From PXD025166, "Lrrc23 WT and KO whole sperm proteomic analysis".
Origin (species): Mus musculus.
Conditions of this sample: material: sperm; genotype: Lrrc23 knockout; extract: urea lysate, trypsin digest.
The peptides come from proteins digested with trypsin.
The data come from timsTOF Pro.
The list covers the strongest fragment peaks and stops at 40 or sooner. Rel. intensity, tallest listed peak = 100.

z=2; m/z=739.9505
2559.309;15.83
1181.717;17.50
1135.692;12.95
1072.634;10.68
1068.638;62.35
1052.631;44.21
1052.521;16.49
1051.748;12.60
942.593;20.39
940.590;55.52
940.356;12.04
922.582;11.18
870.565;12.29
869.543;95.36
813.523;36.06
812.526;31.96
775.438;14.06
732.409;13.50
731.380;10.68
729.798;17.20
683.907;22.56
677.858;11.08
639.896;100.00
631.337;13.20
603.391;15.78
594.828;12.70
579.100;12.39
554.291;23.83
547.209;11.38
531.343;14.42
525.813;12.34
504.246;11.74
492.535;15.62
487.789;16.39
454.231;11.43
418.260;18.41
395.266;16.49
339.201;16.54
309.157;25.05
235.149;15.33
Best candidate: LSPIQAGPLALGTLK (prob. 99%)
PTMs: none
Monoisotopic mass: 1477.8868 Da
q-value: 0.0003
Protein match: Integrator complex assembly factor BRAT1 (Brat1, Q8C3R1)
Precursor neutral mass: 1477.886 Da
Peak labels:
2559.309;15.83 "unassigned"
1181.717;17.50 "y12"
1135.692;12.95 "unassigned"
1072.634;10.68 "unassigned"
1068.638;62.35 "y11"
1052.631;44.21 "unassigned"
1052.521;16.49 "unassigned"
1051.748;12.60 "unassigned"
942.593;20.39 "unassigned"
940.590;55.52 "y10"
940.356;12.04 "unassigned"
922.582;11.18 "y10-H2O"
870.565;12.29 "unassigned"
869.543;95.36 "y9"
813.523;36.06 "unassigned"
812.526;31.96 "y8"
775.438;14.06 "unassigned"
732.409;13.50 "unassigned"
731.380;10.68 "unassigned"
729.798;17.20 "unassigned"
683.907;22.56 "unassigned"
677.858;11.08 "unassigned"
639.896;100.00 "y13²⁺"
631.337;13.20 "unassigned"
603.391;15.78 "unassigned"
594.828;12.70 "unassigned"
579.100;12.39 "unassigned"
554.291;23.83 "unassigned"
547.209;11.38 "unassigned"
531.343;14.42 "y5"
525.813;12.34 "y11-H2O²⁺"
504.246;11.74 "unassigned"
492.535;15.62 "unassigned"
487.789;16.39 "unassigned"
454.231;11.43 "unassigned"
418.260;18.41 "y4"
395.266;16.49 "internal PLAL"
339.201;16.54 "internal PIQ"
309.157;25.05 "unassigned"
235.149;15.33 "unassigned"